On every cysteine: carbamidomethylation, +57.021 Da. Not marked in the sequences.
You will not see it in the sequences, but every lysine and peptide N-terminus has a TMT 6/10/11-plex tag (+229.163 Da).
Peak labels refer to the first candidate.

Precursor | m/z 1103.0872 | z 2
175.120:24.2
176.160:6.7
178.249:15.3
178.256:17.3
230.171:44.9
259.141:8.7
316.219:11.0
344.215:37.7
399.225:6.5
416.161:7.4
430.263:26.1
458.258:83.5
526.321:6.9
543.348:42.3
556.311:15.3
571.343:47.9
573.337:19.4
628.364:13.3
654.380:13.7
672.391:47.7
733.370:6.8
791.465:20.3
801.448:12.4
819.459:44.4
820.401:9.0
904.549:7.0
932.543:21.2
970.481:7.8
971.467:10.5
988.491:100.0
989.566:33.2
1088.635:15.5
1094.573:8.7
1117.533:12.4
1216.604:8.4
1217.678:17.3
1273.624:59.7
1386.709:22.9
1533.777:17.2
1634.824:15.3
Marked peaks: 175.120 y1 +R, 573.337 y5, 733.370 y6 +C, 820.401 y7 +S, 988.491 y9 +PA, 1117.533 y10 +E, 1216.604 y11 +V, 1273.624 y12 +G, 1386.709 y13 +I, 1533.777 y14 +F, 1634.824 y15 +T, 344.215 b1 +N, 458.258 b2 +N, 571.343 b3 +I, 672.391 b4 +T, 819.459 b5 +F, 932.543 b6 +I, 989.566 b7 +G, 1088.635 b8 +V, 1217.678 b9 +E, 259.141 y2-NH3, 556.311 y5-NH3, 970.481 y9-H2O, 971.467 y9-NH3, 654.380 b4-H2O, 801.448 b5-H2O, 316.219 a1, 430.263 a2, 543.348 a3, 791.465 a5, 904.549 a6, 1094.573 p-NH3^2, 399.225 internal IGVE, 416.161 internal PASC, 230.171 tag ion
ID: NNITFIGVEPASCPSLTR
ID confidence: very high, 99%
Lower-ranked matches: nothing close
Elemental formula: C93[13C]4H158N25[15N]O30S
Precursor mass error: +6.2 ppm
Cleavages seen: 13 of 17
Protein: tryptophan synthase (Dhaf_0861, B8FX38)
Position in protein: 288-305
Observed mass: 2204.160 Da
Order not fixed by the main ion series: P10-A11, P14-T17

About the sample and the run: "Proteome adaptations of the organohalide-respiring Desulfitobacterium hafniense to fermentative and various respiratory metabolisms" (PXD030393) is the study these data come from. The sample derives from Desulfitobacterium hafniense DCB-2. Sample conditions: strain: DCB-2; material: cells; extract: OFF-Gel peptide fraction; fraction: 06. Proteins were proteolysed with trypsin. The mass spectrometer used was Orbitrap Fusion Lumos, with HCD as the fragmentation method.